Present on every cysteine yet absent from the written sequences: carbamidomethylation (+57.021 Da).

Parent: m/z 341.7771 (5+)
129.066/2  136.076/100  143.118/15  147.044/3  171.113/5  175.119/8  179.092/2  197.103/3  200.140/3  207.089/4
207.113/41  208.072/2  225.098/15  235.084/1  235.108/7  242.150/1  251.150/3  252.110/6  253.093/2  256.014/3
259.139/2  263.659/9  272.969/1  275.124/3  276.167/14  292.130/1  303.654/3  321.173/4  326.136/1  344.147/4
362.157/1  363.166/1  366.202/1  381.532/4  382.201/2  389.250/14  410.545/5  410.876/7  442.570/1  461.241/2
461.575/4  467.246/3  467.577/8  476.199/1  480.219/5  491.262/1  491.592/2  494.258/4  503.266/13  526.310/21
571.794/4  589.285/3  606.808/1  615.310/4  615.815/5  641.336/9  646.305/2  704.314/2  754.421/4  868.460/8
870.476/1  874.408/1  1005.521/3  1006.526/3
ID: AYAGLSHHNIDHLTR (prob. 99%)
Mods: none
Monoisotopic mass: 1703.8492 Da
Mass error: -0.0 ppm
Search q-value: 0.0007
Assignments:
y1: 175.119
y2: 276.167
y3: 389.250
y4: 526.310
y4++: 263.659
y5: 641.336
y5++: 321.173
y6: 754.421
y7: 868.460
y8: 1005.521
y8++: 503.266
y9++: 571.794
y9+++: 381.532
y10++: 615.310
y10+++: 410.545
y12+++: 467.246
b2: 235.108
b4: 363.166
y2-NH3: 259.139
y8-H2O++: 494.258
a2: 207.113
internal AG: 129.066
internal GL-CO: 143.118
internal GL: 171.113
internal SH-CO: 197.103
internal SH-H2O: 207.089
internal SH: 225.098
internal AGL: 242.150
internal HL: 251.150
internal HN: 252.110
internal DH: 253.093
internal HH: 275.124
internal YAG: 292.130
internal SHH-H2O: 344.147
internal SHH: 362.157
internal SHHN: 476.199
internal HNID: 480.219
Imm-Y: 136.076
y10+++ isotope: 410.876
y10++ isotope: 615.815
y8 isotope: 1006.526

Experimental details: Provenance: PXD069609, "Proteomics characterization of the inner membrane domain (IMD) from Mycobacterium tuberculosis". Sample organism: Mycobacterium tuberculosis TBR27. Sample details: material: inner membrane domain fraction; medium: Middlebrook 7H9 with OADC. The protease used was trypsin. Source instrument: Q Exactive.